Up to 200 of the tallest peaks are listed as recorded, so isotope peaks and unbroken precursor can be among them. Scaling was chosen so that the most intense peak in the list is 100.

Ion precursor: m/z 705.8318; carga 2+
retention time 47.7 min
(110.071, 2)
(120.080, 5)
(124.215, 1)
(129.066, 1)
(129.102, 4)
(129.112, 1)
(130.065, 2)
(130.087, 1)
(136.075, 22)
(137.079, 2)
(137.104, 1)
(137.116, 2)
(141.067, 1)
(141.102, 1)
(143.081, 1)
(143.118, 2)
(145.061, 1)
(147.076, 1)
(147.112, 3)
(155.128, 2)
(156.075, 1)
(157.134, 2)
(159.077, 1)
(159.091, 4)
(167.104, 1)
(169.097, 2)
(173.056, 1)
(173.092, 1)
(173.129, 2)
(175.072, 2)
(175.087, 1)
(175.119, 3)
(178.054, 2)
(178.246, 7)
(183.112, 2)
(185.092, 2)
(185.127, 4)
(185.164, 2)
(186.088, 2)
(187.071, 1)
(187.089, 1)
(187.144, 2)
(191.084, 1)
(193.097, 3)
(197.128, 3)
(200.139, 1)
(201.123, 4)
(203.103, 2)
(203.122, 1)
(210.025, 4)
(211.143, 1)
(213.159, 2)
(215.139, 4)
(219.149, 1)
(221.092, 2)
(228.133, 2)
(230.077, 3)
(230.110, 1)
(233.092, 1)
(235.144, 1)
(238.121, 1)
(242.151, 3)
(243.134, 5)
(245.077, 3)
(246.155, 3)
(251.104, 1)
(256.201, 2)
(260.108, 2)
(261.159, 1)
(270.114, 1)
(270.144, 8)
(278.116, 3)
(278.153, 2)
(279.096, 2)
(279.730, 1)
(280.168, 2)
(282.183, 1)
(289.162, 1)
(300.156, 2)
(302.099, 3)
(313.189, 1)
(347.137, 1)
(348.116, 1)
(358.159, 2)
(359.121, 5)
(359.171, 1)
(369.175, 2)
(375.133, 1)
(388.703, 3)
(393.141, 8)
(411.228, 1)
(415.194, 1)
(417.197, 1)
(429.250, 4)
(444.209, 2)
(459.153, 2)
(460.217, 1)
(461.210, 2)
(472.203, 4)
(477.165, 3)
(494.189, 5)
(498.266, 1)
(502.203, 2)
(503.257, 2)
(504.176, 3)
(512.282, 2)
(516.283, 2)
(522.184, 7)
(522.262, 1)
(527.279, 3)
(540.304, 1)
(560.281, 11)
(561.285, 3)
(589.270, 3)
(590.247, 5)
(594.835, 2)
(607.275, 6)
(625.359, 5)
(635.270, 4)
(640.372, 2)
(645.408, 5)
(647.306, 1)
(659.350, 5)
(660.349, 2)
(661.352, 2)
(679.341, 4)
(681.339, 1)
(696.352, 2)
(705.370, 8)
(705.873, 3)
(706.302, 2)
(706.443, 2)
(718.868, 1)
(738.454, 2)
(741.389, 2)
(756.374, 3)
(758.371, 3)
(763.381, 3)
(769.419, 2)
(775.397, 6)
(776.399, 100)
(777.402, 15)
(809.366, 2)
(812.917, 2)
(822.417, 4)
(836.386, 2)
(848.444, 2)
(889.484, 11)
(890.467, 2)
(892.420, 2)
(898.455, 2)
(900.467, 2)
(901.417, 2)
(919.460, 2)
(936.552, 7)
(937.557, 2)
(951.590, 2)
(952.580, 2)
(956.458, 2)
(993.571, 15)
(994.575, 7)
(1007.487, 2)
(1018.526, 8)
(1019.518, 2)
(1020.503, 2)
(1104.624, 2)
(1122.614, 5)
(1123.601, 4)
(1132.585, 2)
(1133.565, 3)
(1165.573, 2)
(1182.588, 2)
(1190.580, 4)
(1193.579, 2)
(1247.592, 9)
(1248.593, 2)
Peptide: YGGDEIPYSPFR(+10), near certain, 99%
Elemental formula: C59[13C]6H89N11[15N]4O20 | Monoisotopic mass: 1409.6491 Da | Error: -0.0 ppm | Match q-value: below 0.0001 | From protein: Filamin-C (FLNC, Q14315)
Peak labels:
185.127  y1+
429.250  y3+
516.283  y4+
679.341  y5+
776.399  y6+
388.703  y6++
889.484  y7+
1018.526  y8+
1133.565  y9+
1190.580  y10+
1247.592  y11+
221.092  b2+
278.116  b3+
393.141  b4+
522.184  b5+
635.270  b6+
498.266  y4-H2O+
260.108  b3-H2O+
375.133  b4-H2O+
504.176  b5-H2O+
193.097  a2+
494.189  a5+
607.275  a6+
145.061  int(GD-CO)
173.056  int(GD)
185.092  int(SP)
211.143  int(IP)
215.139  int(EI-CO)
230.077  int(GGD)
233.092  int(YS-H2O)
243.134  int(EI)
245.077  int(DE)
251.104  int(YS)
302.099  int(GDE)
358.159  int(DEI)
359.121  int(GGDE)
120.080  imm F
136.075  imm Y
137.079  imm Y 13C
777.402  y6+ 13C
1248.593  y11+ 13C

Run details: Material from Homo sapiens was analysed. Sample details: strain: PC-3; material: cells; extract: streptavidin pull-down of APEX-biotinylated proteins; silac mix: light empty-vector APEX control and heavy APEX-G3BP1. Digestion was done with trypsin. Setup: Orbitrap Fusion Lumos, HCD.